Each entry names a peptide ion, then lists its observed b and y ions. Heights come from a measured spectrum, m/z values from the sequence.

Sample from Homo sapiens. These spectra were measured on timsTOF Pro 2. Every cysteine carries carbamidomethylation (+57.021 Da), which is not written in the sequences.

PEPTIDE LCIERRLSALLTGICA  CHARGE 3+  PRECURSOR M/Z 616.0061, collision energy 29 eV
250.086 77 y2
363.170 58 y3
606.848 51 b10^2
663.390 74 b11^2
713.914 45 b12^2
742.424 57 b13^2
798.966 100 b14^2
878.982 96 b15^2

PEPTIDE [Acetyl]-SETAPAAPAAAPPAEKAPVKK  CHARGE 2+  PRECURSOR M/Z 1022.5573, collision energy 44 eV
431.177 100 b4
471.329 70 y4
528.230 44 b5
599.267 68 b6
670.304 74 b7
967.594 61 y9
980.468 33 b11
1064.646 62 y10
1135.683 43 y11
1206.720 26 y12
1374.810 37 y14
1573.786 6 b17
1613.937 43 y17

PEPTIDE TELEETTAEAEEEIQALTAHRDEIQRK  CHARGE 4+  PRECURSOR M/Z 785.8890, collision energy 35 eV
231.098 49 b2
344.182 72 b3
473.224 34 b4
541.297 61 y8^2
602.267 100 b5
627.339 42 y10^2
673.399 24 y5
683.881 55 y11^2
703.314 42 b6
719.400 91 y12^2
783.429 55 y13^2
788.426 65 y6
804.362 33 b7
839.971 99 y14^2
875.399 44 b8
904.492 20 y15^2
969.014 64 y16^2
1033.535 52 y17^2
1069.053 71 y18^2
1099.011 47 b20^2
1133.575 58 y19^2
1219.617 41 y21^2
1270.141 35 y22^2

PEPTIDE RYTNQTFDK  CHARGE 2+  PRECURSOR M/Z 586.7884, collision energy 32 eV
262.140 100 y2
421.219 66 b3
510.256 54 y4
535.262 41 b4
638.314 67 y5
663.321 47 b5
752.357 58 y6
764.369 83 b6
1026.464 60 b8

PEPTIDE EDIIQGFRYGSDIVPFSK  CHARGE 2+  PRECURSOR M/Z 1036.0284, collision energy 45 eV
234.145 90 y2
478.266 89 y4
577.334 100 y5
690.419 82 y6
949.499 74 y9
1122.558 38 b9
1600.812 59 y14

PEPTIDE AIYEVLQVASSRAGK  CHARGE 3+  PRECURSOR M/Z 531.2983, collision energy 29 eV
303.172 58 y6^2
477.234 98 b4
508.796 49 y10^2
518.305 37 y5
558.330 55 y11^2
576.303 35 b5
605.337 27 y6
622.852 60 y12^2
659.362 56 b12^2
676.374 45 y7
704.383 100 y13^2
723.391 33 b14^2
775.442 59 y8
903.501 58 y9
1016.585 45 y10
1115.653 31 y11
1244.696 30 y12

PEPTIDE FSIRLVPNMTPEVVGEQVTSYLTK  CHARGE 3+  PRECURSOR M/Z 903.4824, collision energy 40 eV
235.108 43 b2
464.274 55 b8^2
504.293 40 b4
524.308 45 y4
529.794 60 b9^2
580.318 59 b10^2
611.340 58 y5
612.827 89 y11^2
617.377 43 b5
628.845 76 b11^2
662.361 57 y12^2
693.366 84 b12^2
712.388 30 y6
716.445 87 b6
742.900 38 b13^2
775.409 100 y14^2
792.434 53 b14^2
811.456 43 y7
820.945 28 b15^2
825.933 56 y15^2
885.466 58 b16^2
927.541 45 b8
939.515 50 y8
949.496 48 b17^2
997.001 50 y18^2
999.030 76 b18^2
1058.582 69 b9
1068.557 58 y9
1125.579 96 y10
1159.629 95 b10
1174.601 37 b21^2
1224.647 27 y11
1484.793 27 b13
1549.811 37 y14
1583.861 14 b14

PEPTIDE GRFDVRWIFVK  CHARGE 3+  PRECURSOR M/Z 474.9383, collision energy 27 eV
366.201 37 b6^2
393.250 24 y3
459.241 41 b7^2
474.295 31 y7^2
476.225 54 b4
506.334 26 y4
515.783 31 b8^2
575.294 20 b5
589.317 44 b9^2
638.851 100 b10^2
692.413 23 y5
731.395 29 b6
1177.626 16 b9

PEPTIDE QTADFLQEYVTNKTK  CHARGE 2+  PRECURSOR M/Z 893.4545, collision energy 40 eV
490.298 76 y4
563.246 37 b5
591.346 69 y5
690.414 29 y6
853.478 100 y7
933.431 78 b8
982.520 89 y8
1096.495 70 b9
1110.579 65 y9
1223.663 56 y10
1370.731 60 y11
1485.758 42 y12

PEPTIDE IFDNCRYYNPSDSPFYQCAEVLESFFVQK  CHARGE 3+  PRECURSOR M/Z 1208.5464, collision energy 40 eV
521.308 38 y4
668.377 35 y5
755.409 33 y6
884.451 40 y7
996.482 77 y16^2
997.535 49 y8
1039.998 77 y17^2
1096.604 8 y9
1164.478 100 b18^2
1632.675 73 b13

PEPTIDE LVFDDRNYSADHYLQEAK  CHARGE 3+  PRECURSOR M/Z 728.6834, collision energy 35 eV
444.732 71 y7^2
475.251 70 y4
648.796 64 b11^2
717.326 73 b12^2
746.383 96 b6
751.398 55 y6
797.884 64 y13^2
798.857 65 b13^2
855.398 53 y14^2
855.400 42 b14^2
888.457 41 y7
983.950 100 b16^2
986.445 14 y16^2
1003.484 28 y8
1019.469 53 b17^2
1074.521 26 y9
1181.559 36 b10
1296.585 80 b11

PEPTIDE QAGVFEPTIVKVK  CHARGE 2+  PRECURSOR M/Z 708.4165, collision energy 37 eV
200.103 24 b2
246.181 34 y2
257.124 16 b3
356.193 46 b4
374.276 15 y3
473.345 19 y4
503.261 24 b5
586.429 15 y5
632.304 32 b6
687.476 11 y6
784.529 100 y7
830.404 12 b8
913.572 54 y8
943.488 4 b9
1042.557 17 b10
1060.640 73 y9
1159.708 13 y10
1170.652 13 b11
1216.730 13 y11
1269.720 17 b12
1287.767 12 y12

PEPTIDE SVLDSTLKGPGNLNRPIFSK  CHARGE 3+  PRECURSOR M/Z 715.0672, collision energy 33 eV
502.251 53 b5
544.814 42 y9^2
591.350 32 y5
621.851 70 y11^2
714.410 72 y13^2
716.383 90 b7
747.451 53 y6
770.952 100 y14^2
844.477 40 b8
864.991 88 y16^2
922.505 73 y17^2
955.528 49 b18^2
979.047 57 y18^2
1427.812 36 y13